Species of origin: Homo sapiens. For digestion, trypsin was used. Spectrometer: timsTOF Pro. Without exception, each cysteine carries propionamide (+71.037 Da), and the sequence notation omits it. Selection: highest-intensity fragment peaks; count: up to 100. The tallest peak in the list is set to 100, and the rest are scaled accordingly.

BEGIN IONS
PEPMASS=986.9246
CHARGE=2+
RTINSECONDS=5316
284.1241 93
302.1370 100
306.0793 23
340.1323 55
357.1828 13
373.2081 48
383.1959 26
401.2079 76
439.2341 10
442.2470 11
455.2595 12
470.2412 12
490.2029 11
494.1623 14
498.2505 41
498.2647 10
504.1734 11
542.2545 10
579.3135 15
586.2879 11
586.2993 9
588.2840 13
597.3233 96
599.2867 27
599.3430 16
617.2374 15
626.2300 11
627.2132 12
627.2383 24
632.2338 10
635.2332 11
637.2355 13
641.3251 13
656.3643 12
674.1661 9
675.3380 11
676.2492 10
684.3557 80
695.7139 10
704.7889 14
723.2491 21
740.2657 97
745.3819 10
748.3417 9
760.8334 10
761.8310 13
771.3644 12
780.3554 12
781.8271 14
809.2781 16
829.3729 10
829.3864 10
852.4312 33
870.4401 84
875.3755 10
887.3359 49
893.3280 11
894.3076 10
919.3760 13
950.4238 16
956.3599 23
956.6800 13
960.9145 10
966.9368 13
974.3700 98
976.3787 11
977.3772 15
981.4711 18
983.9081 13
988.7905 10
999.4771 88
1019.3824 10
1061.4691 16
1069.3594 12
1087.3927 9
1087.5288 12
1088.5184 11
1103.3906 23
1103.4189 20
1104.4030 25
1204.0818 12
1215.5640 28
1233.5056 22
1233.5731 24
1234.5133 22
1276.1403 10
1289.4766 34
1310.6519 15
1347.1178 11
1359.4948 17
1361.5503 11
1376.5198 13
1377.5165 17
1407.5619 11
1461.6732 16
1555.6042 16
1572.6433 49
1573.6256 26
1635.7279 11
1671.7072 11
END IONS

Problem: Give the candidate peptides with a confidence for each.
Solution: ATEVPVSWESFNNGDCF (very high, 99%)

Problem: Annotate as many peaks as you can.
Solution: 284.12 b3-H2O | 302.14 b3 | 340.13 y2 | 373.21 a4 | 383.20 b4-H2O | 401.21 b4 | 470.24 PVSW internal | 494.16 y4-H2O | 498.25 b5 | 579.31 b6-H2O | 597.32 b6 | 626.23 y5 | 656.36 a7 | 684.36 b7 | 723.25 y6-NH3 | 740.27 y6 | 852.43 b8-H2O | 870.44 b8 | 887.34 y7 | 956.36 y8-H2O | 974.37 y8 | 981.47 b9-H2O | 999.48 b9 | 1103.42 y9 | 1215.56 b11-H2O | 1233.57 b11 | 1289.48 y10 | 1359.49 y11-NH3 | 1376.52 y11 | 1377.52 y11 isotope | 1461.67 b13 | 1555.60 y13-NH3 | 1572.64 y13 | 1671.71 y14

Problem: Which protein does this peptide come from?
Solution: Gelsolin (GSN, P06396), residues 200 to 216 (not unique: other genes encoding it, 1).